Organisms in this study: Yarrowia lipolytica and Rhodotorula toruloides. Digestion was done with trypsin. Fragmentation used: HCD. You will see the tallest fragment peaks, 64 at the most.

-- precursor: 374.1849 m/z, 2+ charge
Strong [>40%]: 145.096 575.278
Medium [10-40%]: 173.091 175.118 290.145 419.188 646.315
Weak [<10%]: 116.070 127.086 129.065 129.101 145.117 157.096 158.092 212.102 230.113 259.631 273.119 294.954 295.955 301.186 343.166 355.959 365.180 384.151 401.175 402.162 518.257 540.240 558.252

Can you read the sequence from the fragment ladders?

At charge 2+, a precursor m/z of 374.1849 gives a neutral mass of 746.355 Da.

y series from the C-terminal end, starting value H2O + H+ (19.018):
y1 175.118: +156.100 = R
y2 290.145: +115.027 = D
y3 419.188: +129.043 = E
y4 518.257: +99.069 = V
y5 575.278: +57.021 = G
y6 646.315: +71.037 = A
The gap from the last y ion to the whole peptide (MH+) is 101.05, which corresponds to T

b ladder, starting at 1.007 for a proton, read from the N-terminus:
b2 173.091: +172.084 = a gap consistent with A + T
b3 230.113: +57.022 = G

Match = TAGVEDR, mass (calc.) = 746.356 Da.

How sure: high
What each peak is:
175.118  y1
290.145  y2
419.188  y3
518.257  y4
259.631  y4++
575.278  y5
646.315  y6
173.091  b2
230.113  b3
158.092  y1-NH3
273.119  y2-NH3
401.175  y3-H2O
402.162  y3-NH3
558.252  y5-NH3
212.102  b3-H2O
145.096  a2
365.180  precursor-H2O++
129.065  internal AG
129.101  internal GV-CO
157.096  internal GV